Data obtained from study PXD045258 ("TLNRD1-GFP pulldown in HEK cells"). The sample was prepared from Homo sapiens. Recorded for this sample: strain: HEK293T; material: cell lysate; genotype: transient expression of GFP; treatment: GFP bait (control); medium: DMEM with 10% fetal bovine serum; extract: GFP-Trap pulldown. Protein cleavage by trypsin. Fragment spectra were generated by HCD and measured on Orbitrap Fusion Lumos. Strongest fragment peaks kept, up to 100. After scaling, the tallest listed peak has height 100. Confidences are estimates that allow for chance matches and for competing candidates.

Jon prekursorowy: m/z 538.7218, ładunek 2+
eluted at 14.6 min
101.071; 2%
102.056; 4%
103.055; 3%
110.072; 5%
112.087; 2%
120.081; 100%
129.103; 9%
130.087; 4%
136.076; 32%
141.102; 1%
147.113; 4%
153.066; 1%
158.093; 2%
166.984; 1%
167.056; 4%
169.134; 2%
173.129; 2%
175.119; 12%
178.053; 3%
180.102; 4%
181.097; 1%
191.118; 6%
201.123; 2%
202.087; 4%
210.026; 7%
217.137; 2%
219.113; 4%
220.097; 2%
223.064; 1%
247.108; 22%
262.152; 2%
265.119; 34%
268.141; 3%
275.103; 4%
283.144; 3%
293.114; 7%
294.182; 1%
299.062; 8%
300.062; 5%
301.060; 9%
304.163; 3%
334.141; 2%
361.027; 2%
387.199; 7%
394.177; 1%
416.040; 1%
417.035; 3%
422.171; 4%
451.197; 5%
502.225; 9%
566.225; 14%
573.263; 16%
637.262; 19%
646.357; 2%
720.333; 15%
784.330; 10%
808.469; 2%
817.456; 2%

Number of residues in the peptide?
Residues: 8.

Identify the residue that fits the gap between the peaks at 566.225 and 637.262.
For a gap of 71.037, the match is alanine (A), with residue mass 71.037.

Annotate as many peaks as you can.
- y1 +R, 175.119
- y2 +E, 304.163
- y3 +M[Oxidation], 451.197
- y4 +D, 566.225
- y5 +A, 637.262
- y6 +F, 784.330
- b2 +EY, 293.114
- y1-NH3, 158.093
- y3-CH4SO, 387.199
- y4-CH4SO, 502.225
- y5-CH4SO, 573.263
- y6-CH4SO, 720.333
- b2-H2O, 275.103
- b3-H2O, 422.171
- a1, 102.056
- a2, 265.119
- int. FA-CO, 191.118
- int. FA, 219.113
- int. FAD, 334.141
- immonium R-NH3, 112.087
- immonium F, 120.081
- immonium Y, 136.076

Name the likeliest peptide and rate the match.
EYFADM[Oxidation]ER (0.99)

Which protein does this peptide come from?
DNA topoisomerase 2-beta (TOP2B, Q02880), residues 647 to 654.

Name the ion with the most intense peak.
The ion at m/z 120.081 is immonium F, corresponding to the immonium ion of phenylalanine.

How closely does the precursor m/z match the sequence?
The theoretical m/z is 538.7213, which gives an error of +0.9 ppm.